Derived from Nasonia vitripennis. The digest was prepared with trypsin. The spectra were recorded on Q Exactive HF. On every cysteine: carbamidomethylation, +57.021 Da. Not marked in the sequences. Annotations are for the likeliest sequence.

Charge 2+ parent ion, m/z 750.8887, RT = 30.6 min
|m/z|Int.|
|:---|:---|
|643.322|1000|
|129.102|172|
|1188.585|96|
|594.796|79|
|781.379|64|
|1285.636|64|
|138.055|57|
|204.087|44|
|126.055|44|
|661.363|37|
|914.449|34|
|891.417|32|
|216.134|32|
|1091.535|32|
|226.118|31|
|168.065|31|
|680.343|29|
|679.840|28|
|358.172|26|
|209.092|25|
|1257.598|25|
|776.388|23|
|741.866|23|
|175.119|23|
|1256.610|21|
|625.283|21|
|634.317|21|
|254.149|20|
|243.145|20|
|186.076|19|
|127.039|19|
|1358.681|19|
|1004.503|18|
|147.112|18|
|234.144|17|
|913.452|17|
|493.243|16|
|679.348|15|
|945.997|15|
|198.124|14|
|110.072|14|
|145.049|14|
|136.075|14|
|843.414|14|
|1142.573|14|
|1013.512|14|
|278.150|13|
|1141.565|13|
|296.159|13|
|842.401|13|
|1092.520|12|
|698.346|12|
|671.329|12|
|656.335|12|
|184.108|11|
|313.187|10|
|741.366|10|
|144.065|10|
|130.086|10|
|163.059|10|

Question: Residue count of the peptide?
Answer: 14 amino acid residues.

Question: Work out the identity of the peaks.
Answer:
175.119  y1 +R
661.363  y6
776.388  y7 +D
891.417  y8 +D
1004.503  y9 +I
1091.535  y10 +S
1188.585  y11 +P
594.796  y11++
1285.636  y12 +P
643.322  y12++
216.134  b2 +SK
313.187  b3 +P
634.317  y12-H2O++
198.124  b2-H2O
296.159  b3-NH3
625.283  int(PPSIDD)

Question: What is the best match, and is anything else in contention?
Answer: SKPPSIDDTQLGSR 99%

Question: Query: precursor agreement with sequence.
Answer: Against the calculated m/z of 750.8863, the error is +3.2 ppm.

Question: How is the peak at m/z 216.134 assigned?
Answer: The identity of the m/z 216.134 peak is b2: the first 2 residues (SK), charge 1+.

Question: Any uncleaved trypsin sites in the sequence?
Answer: There are none.